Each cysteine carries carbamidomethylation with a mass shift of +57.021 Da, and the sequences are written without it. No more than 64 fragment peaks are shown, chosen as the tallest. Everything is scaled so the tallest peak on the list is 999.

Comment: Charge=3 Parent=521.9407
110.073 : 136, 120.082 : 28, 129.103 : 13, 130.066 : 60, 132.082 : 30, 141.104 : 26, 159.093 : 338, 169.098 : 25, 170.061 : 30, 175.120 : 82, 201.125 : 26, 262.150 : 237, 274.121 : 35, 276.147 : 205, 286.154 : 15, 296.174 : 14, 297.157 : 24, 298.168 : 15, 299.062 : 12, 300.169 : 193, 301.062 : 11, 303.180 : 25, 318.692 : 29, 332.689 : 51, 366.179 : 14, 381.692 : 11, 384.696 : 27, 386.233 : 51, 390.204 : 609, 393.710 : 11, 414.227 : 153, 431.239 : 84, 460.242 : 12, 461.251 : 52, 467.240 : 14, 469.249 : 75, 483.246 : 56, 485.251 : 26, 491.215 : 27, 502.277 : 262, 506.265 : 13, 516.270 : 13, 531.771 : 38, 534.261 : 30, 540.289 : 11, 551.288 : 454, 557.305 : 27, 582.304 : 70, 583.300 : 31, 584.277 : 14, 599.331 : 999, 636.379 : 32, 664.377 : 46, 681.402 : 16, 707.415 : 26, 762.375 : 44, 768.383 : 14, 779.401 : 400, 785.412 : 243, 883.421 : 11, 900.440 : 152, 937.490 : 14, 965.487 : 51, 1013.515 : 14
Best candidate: RWAHLDWPAQQR
Estimated probability: 0.99
Monoisotopic mass: 1562.7855 Da
Mass error: +9.4 ppm
Backbone bonds with an ion: 9 of 11
From protein: Perilipin-5 (PLIN5, Q00G26)
Position in protein: 406-417
Organism: Homo sapiens
Precursor neutral mass: 1562.800 Da
Residues whose order the peaks leave open: R1-A3
Peak identities:
599.331	y5
390.204	b6++
551.288	b4
779.401	b6
159.093	imm(W)
502.277	y4
785.412	y6
276.147	b4++
300.169	y5++
414.227	b3
900.440	y7
110.073	imm(H)
431.239	y3
175.120	y1
582.304	y5-NH3
483.246	b7++
386.233	a3
332.689	b5++
965.487	b7
664.377	b5
762.375	b6-NH3
531.771	b8++
636.379	a5
534.261	b4-NH3
384.696	y6-NH3++
485.251	y4-NH3
141.104	int. PA-CO
303.180	y2
169.098	int. PA
297.157	int. PAQ
286.154	y2-NH3
768.383	y6-NH3
366.179	int. HLD
937.490	a7
883.421	y7-NH3
381.692	b6-NH3++

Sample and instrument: The biological material was derived from Homo sapiens. Fragmentation by HCD.